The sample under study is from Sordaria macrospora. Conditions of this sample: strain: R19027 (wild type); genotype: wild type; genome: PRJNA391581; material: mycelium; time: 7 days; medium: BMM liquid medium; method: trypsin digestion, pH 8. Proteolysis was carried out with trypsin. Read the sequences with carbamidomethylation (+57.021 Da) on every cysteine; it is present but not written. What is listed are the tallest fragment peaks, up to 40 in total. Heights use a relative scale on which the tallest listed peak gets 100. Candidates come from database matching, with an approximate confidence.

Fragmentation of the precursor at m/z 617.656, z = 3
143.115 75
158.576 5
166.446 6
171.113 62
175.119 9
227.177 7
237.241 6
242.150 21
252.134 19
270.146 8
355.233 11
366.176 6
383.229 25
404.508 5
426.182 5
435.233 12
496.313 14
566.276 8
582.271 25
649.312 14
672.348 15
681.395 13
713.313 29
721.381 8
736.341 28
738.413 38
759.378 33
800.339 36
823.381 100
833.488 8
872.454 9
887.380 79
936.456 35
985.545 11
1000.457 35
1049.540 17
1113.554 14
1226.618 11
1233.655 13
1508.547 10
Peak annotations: y(1) at 175.119 | y(3) at 435.233 | y(4) at 582.271 | y(5) at 713.313 | y(6) at 800.339 | y(7) at 887.380 | y(8) at 1000.457 | y(9) at 1113.554 | y(10) at 1226.618 | b(2) at 171.113 | b(3) at 242.150 | b(8) at 738.413 | y(5)-CH4SO at 649.312 | y(7)-CH4SO at 823.381 | y(8)-CH4SO at 936.456 | y(9)-CH4SO at 1049.540 | b(8)-NH3 at 721.381 | b(9)-H2O at 833.488 | a(2) at 143.115 | internal LL at 227.177 | internal PTA-H2O at 252.134 | internal PTA at 270.146 | internal PTAL at 383.229 | internal PTALL at 496.313
Best hit: GLANPTALLLSSMM[Oxidation]M[Oxidation]LR
ID confidence: 75%
Runners-up: GLANPTALLLSSM[Oxidation]MM[Oxidation]LR - 20%
These differ only in where the modification sits.
Source protein: Isocitrate dehydrogenase [NAD] subunit 2, mitochondrial (SMACR_00855, A0A8S9A8N9)
Location: 317-333
Observed mass: 1849.946 Da